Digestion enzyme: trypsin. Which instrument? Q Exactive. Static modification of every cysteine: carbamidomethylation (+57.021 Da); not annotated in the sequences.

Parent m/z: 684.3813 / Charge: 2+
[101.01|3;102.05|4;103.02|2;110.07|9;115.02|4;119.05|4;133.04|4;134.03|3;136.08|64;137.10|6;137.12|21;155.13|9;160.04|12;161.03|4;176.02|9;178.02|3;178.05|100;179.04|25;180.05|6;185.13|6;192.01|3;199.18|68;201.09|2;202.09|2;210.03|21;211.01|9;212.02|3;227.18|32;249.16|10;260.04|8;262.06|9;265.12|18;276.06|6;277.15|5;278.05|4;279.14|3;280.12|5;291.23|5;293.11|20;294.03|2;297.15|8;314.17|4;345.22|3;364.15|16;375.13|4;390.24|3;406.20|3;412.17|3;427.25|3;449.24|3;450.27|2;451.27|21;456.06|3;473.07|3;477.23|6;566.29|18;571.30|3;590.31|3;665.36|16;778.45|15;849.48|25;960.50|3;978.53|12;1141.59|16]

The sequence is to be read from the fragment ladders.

The precursor ion (m/z 684.3813, charge 2+) has a neutral mass of 1366.748 Da.

y-ion series, C-terminus onward, starting at 19.018 (water plus a proton):
y1 155.13: +136.11 = K(+8.01)
y2 291.23: +136.10 = K(+8.01)
y3 451.27: +160.04 = C(+57.02)
y4 566.29: +115.02 = D
y5 665.36: +99.07 = V
y6 778.45: +113.09 = L/I
y7 849.48: +71.03 = A
y8 978.53: +129.05 = E
y9 1141.59: +163.06 = Y
Final y -> MH+: 226.17 = possibly L/I + L/I

b series read N-terminus first; origin at a proton (1.007):
b2 227.18: +226.17 = possibly L/I + L/I
b3 390.24: +163.06 = Y
b5 590.31: +200.07 = a gap consistent with A + E

Together the steps give [gap 226.17]YEALVDCK[Label:13C(6)15N(2)]K[Label:13C(6)15N(2)], with each open stretch written as its mass. Read L as L or I.

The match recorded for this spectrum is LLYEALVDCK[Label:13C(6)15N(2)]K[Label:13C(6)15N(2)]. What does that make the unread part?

226.17: LL, 226.168 by calculation
The peptide's calculated mass is 1366.750 Da.

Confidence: 0.99
Matched peaks: a2 199.18 | Imm-Y 136.08 | b2 227.18 | y7 849.48 | y1-H2O 137.12 | y3 451.27 | internal YE 293.11 | internal YE-CO 265.12 | y4 566.29 | y5 665.36 | internal YEA 364.15 | y9 1141.59 | y6 778.45 | y8 978.53 | internal LY-CO 249.16 | y1 155.13 | internal CK[Label:13C(6)15N(2)] 297.15 | internal DC 276.06 | internal AL 185.13 | internal LYEA 477.23 | internal LY 277.15 | y2 291.23 | Imm-C(cam) 133.04 | internal EAL 314.17 | internal VDC 375.13 | Imm-E 102.05 | y9^2 571.30 | internal LYE 406.20 | internal DCK[Label:13C(6)15N(2)] 412.17 | b5 590.31 | b3 390.24 | internal EA 201.09